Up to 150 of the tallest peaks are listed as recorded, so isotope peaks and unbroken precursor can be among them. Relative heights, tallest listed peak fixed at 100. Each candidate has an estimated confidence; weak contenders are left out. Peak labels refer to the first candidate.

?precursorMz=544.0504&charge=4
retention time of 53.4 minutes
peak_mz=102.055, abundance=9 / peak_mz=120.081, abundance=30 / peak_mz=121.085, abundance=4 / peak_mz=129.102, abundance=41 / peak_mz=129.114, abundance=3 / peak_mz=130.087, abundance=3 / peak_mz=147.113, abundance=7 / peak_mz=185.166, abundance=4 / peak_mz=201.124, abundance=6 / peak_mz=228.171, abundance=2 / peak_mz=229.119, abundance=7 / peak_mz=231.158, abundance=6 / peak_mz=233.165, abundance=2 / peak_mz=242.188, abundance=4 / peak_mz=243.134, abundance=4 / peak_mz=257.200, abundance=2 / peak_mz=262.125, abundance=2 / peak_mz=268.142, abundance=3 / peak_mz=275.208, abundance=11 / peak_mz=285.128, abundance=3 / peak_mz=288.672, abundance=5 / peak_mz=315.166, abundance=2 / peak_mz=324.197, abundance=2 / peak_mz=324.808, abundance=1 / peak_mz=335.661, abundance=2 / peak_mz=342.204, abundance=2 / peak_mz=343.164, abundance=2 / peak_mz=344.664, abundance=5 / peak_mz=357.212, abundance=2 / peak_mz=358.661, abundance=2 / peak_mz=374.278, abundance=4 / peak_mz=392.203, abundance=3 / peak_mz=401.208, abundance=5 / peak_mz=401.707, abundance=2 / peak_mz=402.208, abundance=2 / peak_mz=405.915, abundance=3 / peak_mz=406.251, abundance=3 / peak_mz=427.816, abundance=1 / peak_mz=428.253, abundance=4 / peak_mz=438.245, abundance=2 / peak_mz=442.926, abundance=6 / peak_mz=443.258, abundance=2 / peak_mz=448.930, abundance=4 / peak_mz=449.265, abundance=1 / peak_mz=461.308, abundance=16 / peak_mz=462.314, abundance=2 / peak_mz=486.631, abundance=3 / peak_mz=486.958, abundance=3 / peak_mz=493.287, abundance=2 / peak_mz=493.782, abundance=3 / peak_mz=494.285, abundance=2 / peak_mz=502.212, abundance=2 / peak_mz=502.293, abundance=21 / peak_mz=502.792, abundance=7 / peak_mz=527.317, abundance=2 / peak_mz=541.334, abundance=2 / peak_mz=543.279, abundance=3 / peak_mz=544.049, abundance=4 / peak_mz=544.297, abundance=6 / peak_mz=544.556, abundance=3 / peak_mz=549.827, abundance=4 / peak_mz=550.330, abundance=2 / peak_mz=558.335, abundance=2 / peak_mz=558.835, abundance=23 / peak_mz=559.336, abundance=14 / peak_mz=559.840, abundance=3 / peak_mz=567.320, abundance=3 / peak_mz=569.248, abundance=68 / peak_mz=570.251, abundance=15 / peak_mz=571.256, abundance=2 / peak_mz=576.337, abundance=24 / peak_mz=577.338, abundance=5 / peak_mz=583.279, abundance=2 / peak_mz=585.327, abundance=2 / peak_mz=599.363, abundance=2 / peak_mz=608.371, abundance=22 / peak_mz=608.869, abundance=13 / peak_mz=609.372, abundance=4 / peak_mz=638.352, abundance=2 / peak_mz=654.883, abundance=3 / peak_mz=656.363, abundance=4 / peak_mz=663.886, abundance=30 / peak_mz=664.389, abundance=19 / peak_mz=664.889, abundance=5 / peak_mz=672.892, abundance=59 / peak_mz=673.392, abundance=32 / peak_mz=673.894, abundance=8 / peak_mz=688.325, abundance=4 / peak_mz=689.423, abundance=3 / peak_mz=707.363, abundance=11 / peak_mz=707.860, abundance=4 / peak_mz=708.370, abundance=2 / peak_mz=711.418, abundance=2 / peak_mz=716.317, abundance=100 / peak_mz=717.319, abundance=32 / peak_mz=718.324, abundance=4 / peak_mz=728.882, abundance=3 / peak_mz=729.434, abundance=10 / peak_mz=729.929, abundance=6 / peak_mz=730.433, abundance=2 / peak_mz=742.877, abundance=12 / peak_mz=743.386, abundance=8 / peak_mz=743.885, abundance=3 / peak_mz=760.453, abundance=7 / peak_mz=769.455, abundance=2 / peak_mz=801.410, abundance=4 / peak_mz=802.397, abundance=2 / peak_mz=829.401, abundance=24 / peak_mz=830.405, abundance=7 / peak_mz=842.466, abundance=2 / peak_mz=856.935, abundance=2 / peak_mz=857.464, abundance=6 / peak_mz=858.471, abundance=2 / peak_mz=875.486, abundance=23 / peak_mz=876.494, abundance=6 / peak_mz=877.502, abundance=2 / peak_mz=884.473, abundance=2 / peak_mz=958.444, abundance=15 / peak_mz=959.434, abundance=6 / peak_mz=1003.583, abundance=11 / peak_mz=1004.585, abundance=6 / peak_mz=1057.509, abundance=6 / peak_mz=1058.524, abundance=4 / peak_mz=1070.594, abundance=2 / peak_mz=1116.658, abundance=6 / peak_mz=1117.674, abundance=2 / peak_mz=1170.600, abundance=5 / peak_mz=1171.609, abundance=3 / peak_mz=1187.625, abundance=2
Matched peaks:
ion	m/z
y1 +K	147.113
y2 +K	275.208
y3 +V	374.278
y4 +S	461.308
y4^2	231.158
y5 +D	576.337
y5^2	288.672
y6 +L	689.423
y7 +A	760.453
y8 +D	875.486
y8^2	438.245
y9 +K	1003.583
y9^2	502.293
y10 +L	1116.658
y10^2	558.835
y11^2 +V	608.371
y11^3	405.915
y12^2 +E	672.892
y12^3	448.930
y13^2 +I	729.434
y13^3	486.631
b2 +(pyro)-QR	268.142
b4 +WD	569.248
b4^2	285.128
b5 +F	716.317
b5^2	358.661
b6 +I	829.401
b7 +E	958.444
b8 +V	1057.509
b9 +L	1170.600
b11^2 +KD	707.363
b12^2 +A	742.877
b14^2 +LD	856.935
y1-H2O	129.102
y1-NH3	130.087
y2-H2O	257.200
y9-H2O^2	493.287
y9-NH3^2	493.782
y10-H2O^2	549.827
y11-H2O^2	599.363
y12-H2O^2	663.886
a5	688.325
a6	801.410
precursor^4	544.049
int EV-CO	201.124
int VK	228.171
int EV	229.119
int LK	242.188
int IE	243.134
int KDA	315.166
int IEV	342.204
int LKD	357.212
int LKDA	428.253
imm E	102.055
imm F	120.081
imm R	129.114
imm F isotope	121.085
y11^3 isotope	406.251
y12^3 isotope	449.265
y4 isotope	462.314
y9-NH3^2 isotope	494.285
y9^2 isotope	502.792
precursor^4 isotope	544.297
y10-H2O^2 isotope	550.330
y10^2 isotope	559.336
y10^2 2nd isotope	559.840
b4 isotope	570.251
b4 2nd isotope	571.256
y5 isotope	577.338
y11^2 isotope	608.869
y11^2 2nd isotope	609.372
y12-H2O^2 isotope	664.389
y12-H2O^2 2nd isotope	664.889
y12^2 isotope	673.392
y12^2 2nd isotope	673.894
b11^2 isotope	707.860
b5 isotope	717.319
b5 2nd isotope	718.324
y13^2 isotope	729.929
y13^2 2nd isotope	730.433
b6 isotope	830.405
y8 isotope	876.494
y8 2nd isotope	877.502
y9 isotope	1004.585
b9 isotope	1171.609
Candidates:
1. (pyro)-QRWDFIEVLKDALDSVKK	99%
Mods: cyclisation to pyroglutamate on the N-terminus | Elemental formula: C100H157N25O29 | Monoisotopic mass: 2172.1579 Da | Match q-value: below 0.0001 | Residues whose order the peaks leave open: Q1-R2, W3-D4

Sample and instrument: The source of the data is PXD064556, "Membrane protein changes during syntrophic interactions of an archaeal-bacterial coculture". Organisms in this study: Nitratidesulfovibrio vulgaris str. Hildenborough and Methanococcus maripaludis S2. Recorded for this sample: treatment: monoculture; material: whole cells; medium: CCMA medium, anaerobic, 37 °C; time: stationary phase. The protease used was trypsin. Data were collected with HCD fragmentation on Orbitrap Exploris 480.